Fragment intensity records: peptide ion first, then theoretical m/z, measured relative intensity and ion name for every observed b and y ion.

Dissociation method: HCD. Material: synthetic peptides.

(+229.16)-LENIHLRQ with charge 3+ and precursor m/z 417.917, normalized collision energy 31
147.076	3	y1
277.164	18	y4++
303.178	9	y2
333.706	2	y5++
343.254	17	b1
390.727	1	y6++
416.262	43	y3
418.745	5	b5++
455.249	1	y7++
472.297	44	b2
475.287	1	b6++
553.320	62	y4
586.340	100	b3
666.405	4	y5
699.424	25	b4
780.448	3	y6
836.483	2	b5
909.490	4	y7

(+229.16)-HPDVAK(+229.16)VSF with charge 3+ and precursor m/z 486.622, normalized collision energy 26
166.086	18	y1
253.118	30	y2
290.158	91	b3++
339.692	52	b4++
352.187	6	y3
367.229	82	b1
375.211	36	b5++
546.319	18	y8++
553.840	100	b6++
579.309	24	b3
603.374	52	b7++
646.890	18	b8++
678.377	6	b4
709.445	36	y4
780.482	45	y5
879.550	18	y6
994.577	3	y7

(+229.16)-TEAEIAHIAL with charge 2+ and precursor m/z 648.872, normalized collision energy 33
203.139	1	y2
453.282	3	y4
460.260	1	b2
491.264	100	b7++
531.298	1	b3
547.806	24	b8++
583.324	17	b9++
660.340	11	b4
773.424	11	b5
844.461	52	b6
981.520	3	b7

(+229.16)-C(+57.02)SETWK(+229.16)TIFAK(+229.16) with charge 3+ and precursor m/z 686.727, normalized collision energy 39
376.276	100	y1
390.201	51	b1
447.313	65	y2
477.233	17	b2
583.389	22	y6++
594.381	99	y3
606.275	43	b3
625.834	62	b6++
676.358	60	b7++
707.323	37	b4
707.465	35	y4
726.953	22	y8++
732.900	41	b8++
791.474	9	y9++
806.434	31	b9++
808.513	49	y5
834.990	24	y10++
841.952	12	b10++
893.402	14	b5

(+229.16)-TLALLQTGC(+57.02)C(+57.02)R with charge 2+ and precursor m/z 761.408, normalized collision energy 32
175.119	32	y1
331.218	91	b1
335.150	9	y2
444.302	60	b2
495.180	4	y3
515.339	97	b3
552.202	21	y4
628.423	100	b4
653.249	31	y5
741.507	71	b5
781.308	50	y6
869.566	50	b6
894.392	67	y7
970.613	17	b7
1007.476	68	y8
1027.635	14	b8
1078.513	80	y9
1187.666	11	b9
1191.597	78	y10
1347.696	17	b10

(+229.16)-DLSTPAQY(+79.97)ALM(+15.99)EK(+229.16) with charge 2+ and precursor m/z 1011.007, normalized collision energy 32
345.197	87	b1
376.276	67	y1
458.281	42	b2
505.318	20	y2
545.313	100	b3
646.361	88	b4
652.354	10	y3
688.330	5	y9++
765.438	5	y4
814.451	14	b6
836.475	8	y5
942.509	11	b7
1079.505	4	y6
1185.539	6	b8
1256.576	8	b9
1369.660	7	b10
1375.653	20	y9
1476.701	5	y10
1563.733	5	y11

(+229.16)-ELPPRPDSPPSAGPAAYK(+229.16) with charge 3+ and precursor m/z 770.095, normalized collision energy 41
359.213	100	b1
376.276	54	y1
389.737	2	y5++
411.755	18	b5++
460.282	2	b6++
472.297	86	b2
517.795	99	b7++
539.339	43	y2
545.808	2	y9++
561.311	11	b8++
569.350	12	b3
594.335	8	y10++
609.838	4	b9++
610.376	33	y3
658.364	4	b10++
681.413	17	y4
701.880	7	b11++
737.399	6	b12++
765.909	17	b13++
778.466	25	y5
814.436	7	b14++
822.503	2	b5
835.488	29	y6
849.954	13	b15++
870.468	2	y15++
885.473	6	b16++
906.525	11	y7
918.994	9	y16++
975.536	6	y17++
993.557	8	y8
1034.583	29	b7
1090.609	14	y9
1121.615	4	b8
1187.662	11	y10
1274.694	9	y11
1473.790	2	b12
1486.774	2	y13
1530.811	5	b13